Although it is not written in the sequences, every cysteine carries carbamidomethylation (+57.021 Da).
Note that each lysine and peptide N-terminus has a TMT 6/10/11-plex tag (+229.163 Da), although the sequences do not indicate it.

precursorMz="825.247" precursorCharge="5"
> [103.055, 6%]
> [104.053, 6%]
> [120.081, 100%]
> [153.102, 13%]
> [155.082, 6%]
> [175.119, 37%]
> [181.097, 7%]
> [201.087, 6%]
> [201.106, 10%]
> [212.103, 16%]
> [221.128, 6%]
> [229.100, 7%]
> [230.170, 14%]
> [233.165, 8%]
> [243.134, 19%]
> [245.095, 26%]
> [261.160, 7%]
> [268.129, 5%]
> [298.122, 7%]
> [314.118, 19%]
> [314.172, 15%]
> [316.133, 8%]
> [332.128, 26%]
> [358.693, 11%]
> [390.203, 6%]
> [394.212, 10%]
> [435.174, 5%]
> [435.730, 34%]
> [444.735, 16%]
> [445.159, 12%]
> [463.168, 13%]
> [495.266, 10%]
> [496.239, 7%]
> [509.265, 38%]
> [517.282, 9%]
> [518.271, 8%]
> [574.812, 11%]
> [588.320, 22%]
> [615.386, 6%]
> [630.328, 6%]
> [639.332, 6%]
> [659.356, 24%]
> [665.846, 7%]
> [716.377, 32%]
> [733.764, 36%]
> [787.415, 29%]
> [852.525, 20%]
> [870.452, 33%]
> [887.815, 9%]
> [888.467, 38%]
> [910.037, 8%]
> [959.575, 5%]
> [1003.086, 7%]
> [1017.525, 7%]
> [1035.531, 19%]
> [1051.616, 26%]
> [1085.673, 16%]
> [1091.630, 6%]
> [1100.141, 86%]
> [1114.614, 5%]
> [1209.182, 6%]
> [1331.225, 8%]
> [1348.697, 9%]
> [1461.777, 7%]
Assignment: GTEAAGATFLEAIPM[+15.9949]SMPPSVDFNKPFLIIIVDR
Estimated probability: 0.75
Next best: GTEAAGATFLEAIPMSM[+15.9949]PPSVDFNKPFLIIIVDR, 0.20
The doubt is over which residue is modified.
Observed mass: 4121.199 Da
Peak labels under the best match: 175.119 y1 | 615.386 y5 | 1085.673 y9 | 852.525 y12(2+) | 910.037 y13(2+) | 959.575 y14(2+) | 1003.086 y15(2+) | 1051.616 y16(2+) | 1100.141 y17(2+) | 733.764 y17(3+) | 1209.182 y19(2+) | 1331.225 y21(2+) | 887.815 y21(3+) | 517.282 b3 | 588.320 b4 | 659.356 b5 | 716.377 b6 | 787.415 b7 | 888.467 b8 | 1035.531 b9 | 1348.697 b12 | 1461.777 b13 | 1091.630 y17-17(2+) | 870.452 b8-18 | 1017.525 b9-18 | 201.087 internal EA | 201.106 internal MP-28 | 229.100 internal MP | 233.165 internal FL-28 | 243.134 internal LE | 245.095 internal PM[+15.9949] | 261.160 internal FL | 298.122 internal SMP-18 | 314.118 internal PM[+15.9949]S-18 | 314.172 internal LEA | 316.133 internal SMP | 332.128 internal PM[+15.9949]S | 390.203 internal FLE | 463.168 internal PM[+15.9949]SM | 496.239 internal PPSVD | 104.053 immonium M | 120.081 immonium F | 230.170 intact tag

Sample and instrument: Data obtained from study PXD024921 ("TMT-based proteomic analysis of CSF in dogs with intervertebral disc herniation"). This one is from Canis lupus familiaris. Sample conditions: material: cerebrospinal fluid; multiplexed groups: intervertebral disc herniation and healthy control, with pooled internal standard. Proteins were digested with trypsin. What were the spectra measured on? Q Exactive Plus.